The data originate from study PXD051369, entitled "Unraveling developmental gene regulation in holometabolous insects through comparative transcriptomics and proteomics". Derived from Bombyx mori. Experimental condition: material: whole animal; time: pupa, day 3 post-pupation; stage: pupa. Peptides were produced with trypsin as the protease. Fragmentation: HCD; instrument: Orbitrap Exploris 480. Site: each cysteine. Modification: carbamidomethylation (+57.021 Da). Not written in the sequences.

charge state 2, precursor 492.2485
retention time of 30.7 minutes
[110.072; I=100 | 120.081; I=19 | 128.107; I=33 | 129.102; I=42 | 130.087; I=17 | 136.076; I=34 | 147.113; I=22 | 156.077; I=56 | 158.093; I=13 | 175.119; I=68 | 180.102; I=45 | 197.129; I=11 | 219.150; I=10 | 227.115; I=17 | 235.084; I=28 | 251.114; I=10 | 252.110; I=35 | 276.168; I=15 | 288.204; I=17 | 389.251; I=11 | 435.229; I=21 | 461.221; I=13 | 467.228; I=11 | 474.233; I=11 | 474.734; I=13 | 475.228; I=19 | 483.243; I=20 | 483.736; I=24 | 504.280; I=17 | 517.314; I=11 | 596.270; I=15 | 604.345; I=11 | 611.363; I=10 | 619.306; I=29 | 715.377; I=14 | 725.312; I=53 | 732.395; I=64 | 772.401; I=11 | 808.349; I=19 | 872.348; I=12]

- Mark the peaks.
  110.07 (immonium H), 158.09 (y1-NH3), 175.12 (y1), 235.08 (b2-NH3), 252.11 (b2), 288.20 (y2), 435.23 (y7++), 483.24 (precursor-H2O++), 483.74 (precursor-NH3++), 504.28 (y4), 619.31 (y5), 732.40 (y6)

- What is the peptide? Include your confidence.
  {"NHLDSELR": "99%"}
Another precursor seems to contribute: LM[Oxidation]EEYER (2+), giving 467.23 (y3), 596.27 (y4), 725.31 (y5), 872.35 (y6)